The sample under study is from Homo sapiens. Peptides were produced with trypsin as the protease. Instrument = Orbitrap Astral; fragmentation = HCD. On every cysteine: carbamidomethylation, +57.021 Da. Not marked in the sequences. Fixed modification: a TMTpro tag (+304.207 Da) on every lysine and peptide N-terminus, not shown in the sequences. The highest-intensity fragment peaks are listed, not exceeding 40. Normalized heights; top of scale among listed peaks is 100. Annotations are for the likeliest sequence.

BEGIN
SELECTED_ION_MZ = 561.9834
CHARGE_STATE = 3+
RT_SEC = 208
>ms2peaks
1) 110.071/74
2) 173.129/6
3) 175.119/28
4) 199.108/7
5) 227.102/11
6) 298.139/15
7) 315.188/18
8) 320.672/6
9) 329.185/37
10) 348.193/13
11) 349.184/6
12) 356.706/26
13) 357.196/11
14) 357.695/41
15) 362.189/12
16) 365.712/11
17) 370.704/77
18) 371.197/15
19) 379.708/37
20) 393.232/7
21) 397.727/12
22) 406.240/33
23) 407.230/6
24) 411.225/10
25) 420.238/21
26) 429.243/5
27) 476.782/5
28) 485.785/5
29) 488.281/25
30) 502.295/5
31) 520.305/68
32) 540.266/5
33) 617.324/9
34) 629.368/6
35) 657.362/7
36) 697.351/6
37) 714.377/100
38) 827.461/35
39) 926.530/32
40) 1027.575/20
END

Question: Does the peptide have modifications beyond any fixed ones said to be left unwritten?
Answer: No, there is none to report.

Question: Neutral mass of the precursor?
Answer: 1682.928 Da. Working: subtract the proton mass 1.00728 from the m/z, then multiply by 3.

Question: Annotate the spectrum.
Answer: {"y6": 714.377, "b4-H2O++": 370.704, "H immonium": 110.071, "b2": 520.305, "y6++": 357.695, "b3++": 329.185, "b4++": 379.708, "y7": 827.461, "y8": 926.530, "y1": 175.119, "y4": 488.281, "b5-H2O++": 420.238, "y9": 1027.575, "int PEA": 298.139, "b4-NH3++": 371.197, "int PE": 227.102, "int LPEA": 411.225, "y5": 617.324, "int PE-CO": 199.108, "b3": 657.362, "b3-NH3++": 320.672, "a3": 629.368, "y6-NH3": 697.351, "int PEALE": 540.266, "b5++": 429.243, "b2-H2O": 502.295, "b6-H2O++": 476.782, "b6++": 485.785}

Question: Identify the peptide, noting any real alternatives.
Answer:
  TNHTVLPEALER - 99%